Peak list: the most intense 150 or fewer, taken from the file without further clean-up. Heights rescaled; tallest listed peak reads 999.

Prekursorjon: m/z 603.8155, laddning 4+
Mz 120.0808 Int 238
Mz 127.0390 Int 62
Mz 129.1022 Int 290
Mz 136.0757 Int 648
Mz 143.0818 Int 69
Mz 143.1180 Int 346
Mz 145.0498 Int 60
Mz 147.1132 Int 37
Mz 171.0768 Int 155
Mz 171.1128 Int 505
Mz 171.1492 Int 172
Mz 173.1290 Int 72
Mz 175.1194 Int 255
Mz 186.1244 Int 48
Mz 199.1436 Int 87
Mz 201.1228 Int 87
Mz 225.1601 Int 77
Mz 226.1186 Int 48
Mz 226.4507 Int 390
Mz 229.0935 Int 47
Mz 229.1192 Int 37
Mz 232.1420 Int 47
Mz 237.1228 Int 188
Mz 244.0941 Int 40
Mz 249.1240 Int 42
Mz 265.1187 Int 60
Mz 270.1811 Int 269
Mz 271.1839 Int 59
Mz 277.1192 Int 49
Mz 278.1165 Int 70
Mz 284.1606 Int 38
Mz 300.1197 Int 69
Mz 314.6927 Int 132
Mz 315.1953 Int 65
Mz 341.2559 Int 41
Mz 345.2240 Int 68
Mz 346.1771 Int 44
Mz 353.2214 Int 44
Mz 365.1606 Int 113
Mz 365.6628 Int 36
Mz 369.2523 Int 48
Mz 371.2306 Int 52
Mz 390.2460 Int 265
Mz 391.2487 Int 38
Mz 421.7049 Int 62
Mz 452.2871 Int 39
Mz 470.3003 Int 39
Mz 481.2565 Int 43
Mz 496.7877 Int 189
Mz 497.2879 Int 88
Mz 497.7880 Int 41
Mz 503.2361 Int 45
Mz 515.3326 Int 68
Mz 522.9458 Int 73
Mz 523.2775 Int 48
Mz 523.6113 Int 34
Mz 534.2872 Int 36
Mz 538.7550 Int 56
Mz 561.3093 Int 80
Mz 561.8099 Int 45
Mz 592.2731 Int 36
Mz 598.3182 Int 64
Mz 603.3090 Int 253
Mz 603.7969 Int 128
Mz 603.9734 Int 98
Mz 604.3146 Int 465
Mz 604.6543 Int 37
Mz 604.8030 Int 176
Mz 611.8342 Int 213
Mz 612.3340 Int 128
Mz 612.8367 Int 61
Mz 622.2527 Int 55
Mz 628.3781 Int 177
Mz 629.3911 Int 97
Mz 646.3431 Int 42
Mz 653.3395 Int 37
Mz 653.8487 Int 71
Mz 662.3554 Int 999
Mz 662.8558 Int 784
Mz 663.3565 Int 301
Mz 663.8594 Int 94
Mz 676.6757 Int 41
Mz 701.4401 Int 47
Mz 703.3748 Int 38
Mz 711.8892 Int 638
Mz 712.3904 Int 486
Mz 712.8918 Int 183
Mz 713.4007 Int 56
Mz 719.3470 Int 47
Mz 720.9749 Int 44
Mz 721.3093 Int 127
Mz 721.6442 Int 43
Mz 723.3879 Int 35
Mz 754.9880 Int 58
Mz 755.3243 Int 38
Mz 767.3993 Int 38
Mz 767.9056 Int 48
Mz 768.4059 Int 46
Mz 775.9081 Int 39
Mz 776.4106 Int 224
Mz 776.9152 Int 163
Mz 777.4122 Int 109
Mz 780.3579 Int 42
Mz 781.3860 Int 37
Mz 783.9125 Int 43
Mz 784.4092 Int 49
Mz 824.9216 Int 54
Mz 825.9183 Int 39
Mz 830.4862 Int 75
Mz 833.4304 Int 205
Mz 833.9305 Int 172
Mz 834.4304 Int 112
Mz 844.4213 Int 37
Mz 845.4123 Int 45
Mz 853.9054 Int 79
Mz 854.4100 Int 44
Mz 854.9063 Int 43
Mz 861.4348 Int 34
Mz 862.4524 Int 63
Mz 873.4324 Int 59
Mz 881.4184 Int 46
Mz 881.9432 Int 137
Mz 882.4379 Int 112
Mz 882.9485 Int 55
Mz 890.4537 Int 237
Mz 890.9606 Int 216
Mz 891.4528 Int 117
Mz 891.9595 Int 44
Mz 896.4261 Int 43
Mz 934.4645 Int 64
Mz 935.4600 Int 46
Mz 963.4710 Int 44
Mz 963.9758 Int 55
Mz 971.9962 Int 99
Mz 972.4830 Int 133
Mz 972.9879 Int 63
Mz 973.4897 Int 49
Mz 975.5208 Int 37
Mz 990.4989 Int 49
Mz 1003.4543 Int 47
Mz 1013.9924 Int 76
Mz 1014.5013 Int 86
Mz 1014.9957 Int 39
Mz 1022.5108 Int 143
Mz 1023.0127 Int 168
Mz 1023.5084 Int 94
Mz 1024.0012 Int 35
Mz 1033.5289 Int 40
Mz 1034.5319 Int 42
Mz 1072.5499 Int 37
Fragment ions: 175.1194 y1 +R | 390.2460 y3 +SK | 723.3879 y6 +FAD | 496.7877 y8²⁺ +IR | 561.3093 y9²⁺ +E | 611.8342 y10²⁺ +T | 662.3554 y11²⁺ +T | 711.8892 y12²⁺ +V | 776.4106 y13²⁺ +E | 833.4304 y14²⁺ +N | 890.4537 y15²⁺ +N | 971.9962 y16²⁺ +Y | 1022.5108 y17²⁺ +T | 171.1128 b2 +VA | 270.1811 b3 +V | 369.2523 b4 +V | 470.3003 b5 +T | 990.4989 b9 | 862.4524 y7-NH3 | 653.8487 y11-NH3²⁺ | 703.3748 y12-NH3²⁺ | 767.3993 y13-H2O²⁺ | 767.9056 y13-NH3²⁺ | 824.9216 y14-NH3²⁺ | 881.9432 y15-NH3²⁺ | 963.4710 y16-NH3²⁺ | 1013.9924 y17-NH3²⁺ | 452.2871 b5-H2O | 844.4213 b8-NH3 | 972.4830 b9-H2O | 143.1180 a2 | 341.2559 a4 | 171.1492 internal VV-CO | 173.1290 internal VT-CO | 199.1436 internal VV | 201.1228 internal VT | 229.0935 internal NN | 229.1192 internal EV | 237.1228 internal TY-CO | 244.0941 internal NE | 265.1187 internal TY | 278.1165 internal YN | 371.2306 internal AVVT | 120.0808 immonium F | 136.0757 immonium Y | 271.1839 b3 isotope | 391.2487 y3 isotope | 497.2879 y8²⁺ isotope | 497.7880 y8²⁺ 2nd isotope | 561.8099 y9²⁺ isotope | 612.3340 y10²⁺ isotope | 612.8367 y10²⁺ 2nd isotope | 662.8558 y11²⁺ isotope | 663.3565 y11²⁺ 2nd isotope | 663.8594 y11²⁺ 3rd isotope | 712.3904 y12²⁺ isotope | 712.8918 y12²⁺ 2nd isotope | 768.4059 y13-NH3²⁺ isotope | 776.9152 y13²⁺ isotope | 777.4122 y13²⁺ 2nd isotope | 833.9305 y14²⁺ isotope | 834.4304 y14²⁺ 2nd isotope | 882.4379 y15-NH3²⁺ isotope | 890.9606 y15²⁺ isotope | 963.9758 y16-NH3²⁺ isotope | 973.4897 b9-H2O isotope | 1014.5013 y17-NH3²⁺ isotope | 1014.9957 y17-NH3²⁺ 2nd isotope | 1023.0127 y17²⁺ isotope | 1023.5084 y17²⁺ 2nd isotope | 1024.0012 y17²⁺ 3rd isotope
Candidates:
#1 VAVVTYNNEVTTEIRFADSKR (99%)
Mods: none
Molecular formula: C105H170N30O35
Calculated monoisotopic mass: 2411.2445 Da
Cleavages seen: 15 of 20
Protein: Collagen alpha-3(VI) chain (COL6A3, P12111)
Precursor neutral mass: 2411.233 Da

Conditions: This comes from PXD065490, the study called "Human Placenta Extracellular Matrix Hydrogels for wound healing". Taxonomy: Homo sapiens. Conditions of this sample: material: decellularized placental extracellular matrix. The peptides result from digestion with trypsin. These spectra were measured on Orbitrap Exploris 480.